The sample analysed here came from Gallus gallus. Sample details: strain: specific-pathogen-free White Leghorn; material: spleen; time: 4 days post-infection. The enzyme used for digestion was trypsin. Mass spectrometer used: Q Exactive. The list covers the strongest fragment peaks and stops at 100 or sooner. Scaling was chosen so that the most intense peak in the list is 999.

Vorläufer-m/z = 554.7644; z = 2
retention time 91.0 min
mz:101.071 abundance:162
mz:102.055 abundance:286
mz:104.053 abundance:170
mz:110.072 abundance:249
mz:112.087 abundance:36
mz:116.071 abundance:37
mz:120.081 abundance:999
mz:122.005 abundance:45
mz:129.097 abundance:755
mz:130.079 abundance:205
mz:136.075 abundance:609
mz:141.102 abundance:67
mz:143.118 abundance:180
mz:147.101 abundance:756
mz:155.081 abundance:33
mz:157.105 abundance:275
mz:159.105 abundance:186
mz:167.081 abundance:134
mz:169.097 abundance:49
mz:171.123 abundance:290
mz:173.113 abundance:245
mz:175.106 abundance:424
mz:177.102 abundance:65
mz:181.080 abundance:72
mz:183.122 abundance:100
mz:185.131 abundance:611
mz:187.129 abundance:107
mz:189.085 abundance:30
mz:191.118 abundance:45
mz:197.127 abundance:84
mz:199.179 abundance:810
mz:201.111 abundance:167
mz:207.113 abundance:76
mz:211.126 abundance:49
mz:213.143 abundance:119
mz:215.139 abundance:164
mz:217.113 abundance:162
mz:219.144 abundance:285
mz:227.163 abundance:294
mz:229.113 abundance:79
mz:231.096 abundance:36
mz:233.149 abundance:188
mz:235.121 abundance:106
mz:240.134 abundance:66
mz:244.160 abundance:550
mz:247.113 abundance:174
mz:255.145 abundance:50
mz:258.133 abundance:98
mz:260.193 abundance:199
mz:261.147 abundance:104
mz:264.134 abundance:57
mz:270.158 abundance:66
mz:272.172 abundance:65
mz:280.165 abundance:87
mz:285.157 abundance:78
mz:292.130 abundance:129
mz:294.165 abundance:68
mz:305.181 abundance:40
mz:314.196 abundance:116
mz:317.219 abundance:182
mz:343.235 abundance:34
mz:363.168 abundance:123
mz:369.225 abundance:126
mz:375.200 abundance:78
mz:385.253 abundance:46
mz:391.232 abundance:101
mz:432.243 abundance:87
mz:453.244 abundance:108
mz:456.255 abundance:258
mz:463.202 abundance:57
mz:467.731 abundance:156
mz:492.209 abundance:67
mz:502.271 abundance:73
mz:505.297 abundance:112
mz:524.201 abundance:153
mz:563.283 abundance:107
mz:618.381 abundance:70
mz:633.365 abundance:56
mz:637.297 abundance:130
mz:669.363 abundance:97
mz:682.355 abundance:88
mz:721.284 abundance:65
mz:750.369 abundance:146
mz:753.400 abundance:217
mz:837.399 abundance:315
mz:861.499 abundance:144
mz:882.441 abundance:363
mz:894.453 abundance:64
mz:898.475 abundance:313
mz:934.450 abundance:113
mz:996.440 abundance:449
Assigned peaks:
  375.200 y3 +MPK
  524.201 y4 +C[Methylthio]
  750.369 y6 +II
  837.399 y7 +S
  934.450 y8 +P
  467.731 y8²⁺
  104.053 M immonium
Best hit: SSPSIIC[Methylthio]MPK
Probability: 90%
Modifications: methylthio (MMTS) blocking on C7
Formula: C46H81N11O14S3
Error: +1.4 ppm
Cleavages seen: 5 of 9
Protein: CCR4-NOT transcription complex subunit 2 (CNOT2, Q5ZKI3)
Observed mass: 1107.514 Da
Looks chimeric with: IGDNFMDGLK, charge 2, m/z 555.27; its peaks: y3 317.219, y4 432.243, y5 563.283, y9 996.440